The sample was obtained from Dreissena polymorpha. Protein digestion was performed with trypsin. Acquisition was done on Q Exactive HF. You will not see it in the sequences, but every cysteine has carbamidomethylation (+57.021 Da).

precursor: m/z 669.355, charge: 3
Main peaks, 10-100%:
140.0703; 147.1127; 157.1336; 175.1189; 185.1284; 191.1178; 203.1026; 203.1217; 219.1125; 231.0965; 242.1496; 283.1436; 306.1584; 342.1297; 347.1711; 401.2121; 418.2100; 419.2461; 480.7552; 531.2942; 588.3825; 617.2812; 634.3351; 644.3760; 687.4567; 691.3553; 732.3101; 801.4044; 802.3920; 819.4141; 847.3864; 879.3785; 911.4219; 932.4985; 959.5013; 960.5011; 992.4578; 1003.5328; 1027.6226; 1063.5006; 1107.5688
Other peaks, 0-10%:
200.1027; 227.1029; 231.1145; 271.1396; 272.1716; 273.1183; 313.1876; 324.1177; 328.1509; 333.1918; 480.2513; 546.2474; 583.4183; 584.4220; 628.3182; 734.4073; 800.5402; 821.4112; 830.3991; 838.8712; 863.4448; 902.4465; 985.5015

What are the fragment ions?
175.1189 = y1+ +R; 306.1584 = y2+ +M; 419.2461 = y3+ +L; 634.3351 = y5+ +SQ; 691.3553 = y6+ +G; 819.4141 = y7+ +Q; 932.4985 = y8+ +L; 1003.5328 = y9+ +A; 219.1125 = b2+ +FA; 347.1711 = b3+ +Q; 418.2100 = b4+ +A; 531.2942 = b5+ +L; 644.3760 = b6+ +I; 801.4044 = y7-H2O+; 802.3920 = y7-NH3+; 985.5015 = b9-H2O+; 191.1178 = a2+; 271.1396 = internal AQA; 273.1183 = internal QGS; 313.1876 = internal QAL

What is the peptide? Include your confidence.
FAQALIEETALQGSQLMR
Est. probability: 0.90
Probable co-eluting peptide: MVVTGAAAEIALFDACNPR (3+, m/z 669.33): 231.1145 = b2+; 272.1716 = y2+; 546.2474 = y4+; 617.2812 = y5+; 732.3101 = y6+; 879.3785 = y7+; 992.4578 = y8+; 1063.5006 = y9+